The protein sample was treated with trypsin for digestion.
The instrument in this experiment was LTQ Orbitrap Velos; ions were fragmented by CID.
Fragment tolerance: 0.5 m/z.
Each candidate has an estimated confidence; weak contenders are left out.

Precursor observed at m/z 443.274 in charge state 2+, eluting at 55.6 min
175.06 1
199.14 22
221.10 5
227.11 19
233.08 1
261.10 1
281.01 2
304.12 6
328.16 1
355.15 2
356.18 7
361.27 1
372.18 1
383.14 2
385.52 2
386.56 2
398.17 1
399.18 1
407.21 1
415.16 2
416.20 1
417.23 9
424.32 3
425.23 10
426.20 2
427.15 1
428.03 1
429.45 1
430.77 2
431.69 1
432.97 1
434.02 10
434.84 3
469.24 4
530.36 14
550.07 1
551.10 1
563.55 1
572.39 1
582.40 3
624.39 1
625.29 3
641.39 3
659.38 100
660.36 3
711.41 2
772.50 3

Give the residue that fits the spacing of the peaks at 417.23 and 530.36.
The residue mass of leucine or isoleucine (L/I) is 113.08, which matches the gap of 113.13.

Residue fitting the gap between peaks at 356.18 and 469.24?
A difference of 113.06 is observed; it matches leucine or isoleucine (L/I), residue mass 113.08.

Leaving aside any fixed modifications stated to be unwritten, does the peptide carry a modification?
None.

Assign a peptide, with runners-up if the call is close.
{"LLELLER": 0.95}

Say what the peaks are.
y5+ 659.38, a2+ 199.14, b2+ 227.11, y4+ 530.36, precursor-H2O++ 434.02, y3+ 417.23, b3+ 356.18, y2+ 304.12, b4+ 469.24, b5+ 582.40, y6+ 772.50, y5-H2O+ 641.39, y5+ M+1 660.36

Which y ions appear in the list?
y2, y3, y4, y5 and y6.

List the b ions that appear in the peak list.
b2, b3, b4 and b5.

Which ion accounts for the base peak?
Ion: y5+. m/z: 659.38. Corresponds to the last 5 residues (ELLER), charge 1+.

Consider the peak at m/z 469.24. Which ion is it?
That's b4+ at m/z 469.24, in other words the first 4 residues (LLEL), charge 1+.